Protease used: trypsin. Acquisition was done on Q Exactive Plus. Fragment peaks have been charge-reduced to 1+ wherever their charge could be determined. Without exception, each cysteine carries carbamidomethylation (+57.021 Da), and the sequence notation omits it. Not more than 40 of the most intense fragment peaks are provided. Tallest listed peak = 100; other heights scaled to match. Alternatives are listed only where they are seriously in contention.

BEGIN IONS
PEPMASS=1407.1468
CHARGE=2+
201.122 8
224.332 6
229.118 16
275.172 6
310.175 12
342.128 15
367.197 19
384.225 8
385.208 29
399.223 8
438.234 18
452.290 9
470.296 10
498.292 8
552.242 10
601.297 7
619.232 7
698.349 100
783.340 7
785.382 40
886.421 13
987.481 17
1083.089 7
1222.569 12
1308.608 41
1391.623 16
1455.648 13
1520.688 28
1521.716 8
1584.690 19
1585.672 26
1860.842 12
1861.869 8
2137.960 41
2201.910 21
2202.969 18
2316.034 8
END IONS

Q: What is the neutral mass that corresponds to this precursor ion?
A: Neutral mass: 2812.279 Da; formula: (m/z − 1.00728) × 2.

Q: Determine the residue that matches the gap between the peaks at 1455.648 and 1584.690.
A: Observed 129.042, residue mass 129.043, matched to glutamate (E).

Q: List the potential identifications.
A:
1. EVVGINPDEYIEM[Oxidation]SSFTTSPYYQK (very high)

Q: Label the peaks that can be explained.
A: 275.172 y2; 438.234 y3; 601.297 y4; 698.349 y5; 785.382 y6; 886.421 y7; 987.481 y8; 1308.608 y11; 1455.648 y12; 1584.690 y13; 1860.842 y15; 229.118 b2; 385.208 b4; 498.292 b5; 1520.688 y13-CH4SO; 2137.960 y18-CH4SO; 310.175 b3-H2O; 367.197 b4-H2O; 201.122 a2; 470.296 a5; 342.128 int. PDE; 384.225 int. VGIN; 552.242 int. PYYQ

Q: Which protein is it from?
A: Aminopeptidase (SAMN05444388_101787, A0A1M6Q3V5), residues 211 to 234; number of other genes with the same peptide: 1.